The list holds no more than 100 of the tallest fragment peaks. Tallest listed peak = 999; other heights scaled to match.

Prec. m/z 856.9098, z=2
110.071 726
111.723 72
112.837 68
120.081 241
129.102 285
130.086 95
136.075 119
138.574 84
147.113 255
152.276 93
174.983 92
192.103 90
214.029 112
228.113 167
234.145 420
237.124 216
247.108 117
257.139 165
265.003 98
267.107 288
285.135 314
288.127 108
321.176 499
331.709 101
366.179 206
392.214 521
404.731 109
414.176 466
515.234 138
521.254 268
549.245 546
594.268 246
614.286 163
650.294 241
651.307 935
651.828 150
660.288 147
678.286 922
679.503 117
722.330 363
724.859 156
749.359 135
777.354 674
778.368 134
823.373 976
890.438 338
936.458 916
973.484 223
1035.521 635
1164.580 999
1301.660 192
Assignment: YTFHEVITAGSDASSK (confidence 99%)
Modified residues: none; Molecular formula: C75H113N19O27; Calculated monoisotopic mass: 1711.8053 Da; Mass error: -0.2 ppm; Share of listed intensity explained: 79%; Bond coverage: 11 of 15; Observed mass: 1711.805 Da
Matched peaks: y(1) = 147.113 | y(2) = 234.145 | y(3) = 321.176 | y(4) = 392.214 | y(6) = 594.268 | y(8) = 722.330 | y(9) = 823.373 | y(10) = 936.458 | y(11) = 1035.521 | y(12) = 1164.580 | y(14)^2+ = 724.859 | b(4) = 549.245 | b(5) = 678.286 | b(6) = 777.354 | b(7) = 890.438 | y(1)-H2O = 129.102 | y(1)-NH3 = 130.086 | b(2)-H2O = 247.108 | b(5)-H2O = 660.288 | b(8)-H2O = 973.484 | a(2) = 237.124 | a(5) = 650.294 | a(6) = 749.359 | internal FH-CO = 257.139 | internal HE = 267.107 | internal FH = 285.135 | internal HEV = 366.179 | internal FHE = 414.176 | imm(H) = 110.071 | imm(F) = 120.081 | imm(Y) = 136.075

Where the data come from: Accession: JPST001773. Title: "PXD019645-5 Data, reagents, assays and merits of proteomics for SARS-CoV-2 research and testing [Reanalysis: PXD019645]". Enzymatic digestion was performed using trypsin. Spectrometer: Orbitrap Fusion Lumos.